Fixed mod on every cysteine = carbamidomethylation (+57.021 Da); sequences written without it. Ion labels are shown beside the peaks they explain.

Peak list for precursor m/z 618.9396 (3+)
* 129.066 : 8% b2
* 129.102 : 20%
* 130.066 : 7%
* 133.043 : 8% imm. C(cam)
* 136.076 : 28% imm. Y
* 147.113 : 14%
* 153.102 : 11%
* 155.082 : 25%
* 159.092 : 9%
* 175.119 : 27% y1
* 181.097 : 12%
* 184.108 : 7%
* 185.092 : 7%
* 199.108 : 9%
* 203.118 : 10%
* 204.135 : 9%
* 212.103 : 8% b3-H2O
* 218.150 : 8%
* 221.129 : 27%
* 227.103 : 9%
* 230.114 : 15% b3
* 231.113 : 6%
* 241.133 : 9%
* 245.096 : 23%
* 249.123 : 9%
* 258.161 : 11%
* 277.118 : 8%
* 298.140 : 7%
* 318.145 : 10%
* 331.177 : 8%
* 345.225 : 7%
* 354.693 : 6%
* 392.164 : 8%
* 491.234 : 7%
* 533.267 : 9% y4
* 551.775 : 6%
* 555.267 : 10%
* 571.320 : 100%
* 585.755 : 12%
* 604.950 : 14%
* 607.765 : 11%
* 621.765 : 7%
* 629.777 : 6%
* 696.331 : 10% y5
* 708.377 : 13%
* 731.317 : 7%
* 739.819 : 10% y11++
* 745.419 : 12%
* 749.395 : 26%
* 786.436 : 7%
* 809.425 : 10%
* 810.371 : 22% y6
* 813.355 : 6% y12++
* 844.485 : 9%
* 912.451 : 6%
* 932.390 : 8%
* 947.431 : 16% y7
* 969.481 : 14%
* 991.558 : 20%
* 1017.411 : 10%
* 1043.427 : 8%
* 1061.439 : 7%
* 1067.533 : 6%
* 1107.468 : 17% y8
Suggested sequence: GATFEELCHNYTQER
Confidence: 99%
Monoisotopic mass: 1853.8003 Da
Backbone bonds with an ion: 9 of 14
Protein match: Myosin XVIIIAb (myo18ab, A0A8C4GJL4)
Taxon: Dicentrarchus labrax
Neutral mass: 1853.797 Da

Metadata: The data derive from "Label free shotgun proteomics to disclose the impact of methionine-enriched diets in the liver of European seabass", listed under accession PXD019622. The biological material was derived from Dicentrarchus labrax. Recorded for this sample: material: liver; time: 85 days of feeding. Enzyme: trypsin. The instrument in this experiment was Q Exactive.